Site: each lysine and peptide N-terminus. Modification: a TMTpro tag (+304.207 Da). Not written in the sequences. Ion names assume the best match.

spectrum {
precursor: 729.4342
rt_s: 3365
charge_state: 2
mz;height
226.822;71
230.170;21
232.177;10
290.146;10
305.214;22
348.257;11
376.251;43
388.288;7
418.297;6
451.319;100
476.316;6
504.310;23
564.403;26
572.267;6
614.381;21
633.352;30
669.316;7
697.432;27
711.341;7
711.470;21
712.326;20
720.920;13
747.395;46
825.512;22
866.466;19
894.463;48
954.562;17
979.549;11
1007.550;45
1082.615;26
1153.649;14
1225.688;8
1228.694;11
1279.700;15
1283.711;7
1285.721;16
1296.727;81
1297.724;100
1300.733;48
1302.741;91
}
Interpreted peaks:
y1+	451.319
y2+	564.403
y3+	711.470
y4+	825.512
y5+	954.562
y6+	1082.615
b1+	376.251
b2+	504.310
b3+	633.352
b4+	747.395
b5+	894.463
b6+	1007.550
a1+	348.257
a2+	476.316
a5+	866.466
a6+	979.549
p-NH3++	720.920
cleaved tag	305.214
Top candidate: AQENFIK [firm, 99%]
Molecular formula: C54[13C]14H110N12[15N]4O18; Calculated mass: 1456.8535 Da; Precursor error: +0.2 ppm; Bonds covered: 6 of 6; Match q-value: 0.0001; Protein match: FHA domain-containing protein (Bd0473, Q6MQJ3); Species: Bdellovibrio bacteriovorus; Observed mass: 1456.854 Da; Order taken from the database: none

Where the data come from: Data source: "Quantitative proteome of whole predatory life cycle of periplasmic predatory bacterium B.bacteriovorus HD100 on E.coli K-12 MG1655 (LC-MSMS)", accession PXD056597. Organism(s): Bdellovibrio bacteriovorus HD100. Sample conditions: strain: HD100 and K-12 MG1655; material: cell pellet; genotype: wild type; medium: Ca/HEPES buffer. enzyme=trypsin. Note that the instrument was Orbitrap Fusion Lumos.